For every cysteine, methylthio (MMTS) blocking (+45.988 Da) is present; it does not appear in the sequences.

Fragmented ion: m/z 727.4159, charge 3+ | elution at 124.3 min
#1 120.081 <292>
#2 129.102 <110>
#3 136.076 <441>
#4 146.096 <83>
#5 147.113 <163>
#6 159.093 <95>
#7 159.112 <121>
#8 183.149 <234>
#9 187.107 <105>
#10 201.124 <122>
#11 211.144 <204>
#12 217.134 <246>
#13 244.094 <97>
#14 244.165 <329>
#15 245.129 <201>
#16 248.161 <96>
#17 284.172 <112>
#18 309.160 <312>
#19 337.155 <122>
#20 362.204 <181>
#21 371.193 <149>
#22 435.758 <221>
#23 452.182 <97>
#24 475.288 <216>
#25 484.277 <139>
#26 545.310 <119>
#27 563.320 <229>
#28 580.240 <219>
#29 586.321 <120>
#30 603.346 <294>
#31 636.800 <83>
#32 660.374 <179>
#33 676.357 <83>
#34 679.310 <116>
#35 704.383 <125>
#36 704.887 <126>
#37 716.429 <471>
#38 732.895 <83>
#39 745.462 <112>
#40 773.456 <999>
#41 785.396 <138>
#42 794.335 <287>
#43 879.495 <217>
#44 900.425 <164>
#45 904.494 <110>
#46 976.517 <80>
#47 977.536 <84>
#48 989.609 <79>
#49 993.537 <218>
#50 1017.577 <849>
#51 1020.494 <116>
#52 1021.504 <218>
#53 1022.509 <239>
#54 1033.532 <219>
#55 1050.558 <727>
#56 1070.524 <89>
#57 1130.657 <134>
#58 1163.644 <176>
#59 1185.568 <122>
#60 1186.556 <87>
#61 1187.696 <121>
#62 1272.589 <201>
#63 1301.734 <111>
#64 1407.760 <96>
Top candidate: LPPGPTPLPFIGNYLQLNTK (fairly high)
Molecular formula: C104H162N24O27 | Bond coverage: 14 of 19 | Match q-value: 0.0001 | Residues whose order the peaks leave open: L1-P2, P3-T6, P9-F10
Annotated peaks: 147.113: y1; 248.161: y2; 362.204: y3; 475.288: y4; 603.346: y5; 716.429: y6; 879.495: y7; 993.537: y8; 1050.558: y9; 1163.644: y10; 1407.760: y12; 704.383: y12^2; 211.144: b2; 563.320: b6; 660.374: b7; 773.456: b8; 1017.577: b10; 1130.657: b11; 1301.734: b13; 129.102: y1-18; 586.321: y5-17; 976.517: y8-17; 1033.532: y9-17; 545.310: b6-18; 183.149: a2; 745.462: a8; 217.134: int(PF-28); 245.129: int(PF); 120.081: immonium F; 136.076: immonium Y; 704.887: y12^2 iso1

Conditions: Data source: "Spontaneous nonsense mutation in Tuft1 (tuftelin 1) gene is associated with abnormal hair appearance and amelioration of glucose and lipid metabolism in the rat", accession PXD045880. The sample was obtained from Rattus norvegicus. Sample details: strain: BXH6 recombinant inbred; material: liver; genotype: Tuft1 nonsense mutant. Enzyme used for proteolysis: trypsin. Instrument and fragmentation method: Orbitrap Exploris 480, HCD.